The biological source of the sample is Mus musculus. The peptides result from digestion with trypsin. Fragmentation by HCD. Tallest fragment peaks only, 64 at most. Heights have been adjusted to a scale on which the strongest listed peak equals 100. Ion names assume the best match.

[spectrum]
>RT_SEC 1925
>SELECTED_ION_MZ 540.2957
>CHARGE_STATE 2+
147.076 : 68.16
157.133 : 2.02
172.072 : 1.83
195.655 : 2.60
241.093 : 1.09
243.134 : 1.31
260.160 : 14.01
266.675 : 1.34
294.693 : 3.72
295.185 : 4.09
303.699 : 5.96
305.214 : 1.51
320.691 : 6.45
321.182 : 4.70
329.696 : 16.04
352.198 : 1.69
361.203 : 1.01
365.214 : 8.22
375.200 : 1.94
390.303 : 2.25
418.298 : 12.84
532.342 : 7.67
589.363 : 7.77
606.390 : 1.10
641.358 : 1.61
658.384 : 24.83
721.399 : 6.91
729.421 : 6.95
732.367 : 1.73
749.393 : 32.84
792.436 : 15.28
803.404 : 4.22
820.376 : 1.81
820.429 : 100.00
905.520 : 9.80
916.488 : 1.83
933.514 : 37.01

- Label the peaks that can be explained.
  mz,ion
147.076,y1+
260.160,y2+
418.298,b1+
532.342,b2+
589.363,b3+
749.393,b4+
820.429,b5+
933.514,b6+
243.134,y2-NH3+
732.367,b4-NH3+
803.404,b5-NH3+
916.488,b6-NH3+
390.303,a1+
721.399,a4+
792.436,a5+
905.520,a6+
172.072,int(NG)
305.214,tag ion

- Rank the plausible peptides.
  (+304.21)-INGC(+57.02)AIQ - 99%

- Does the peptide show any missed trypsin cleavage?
  Missed sites: 0.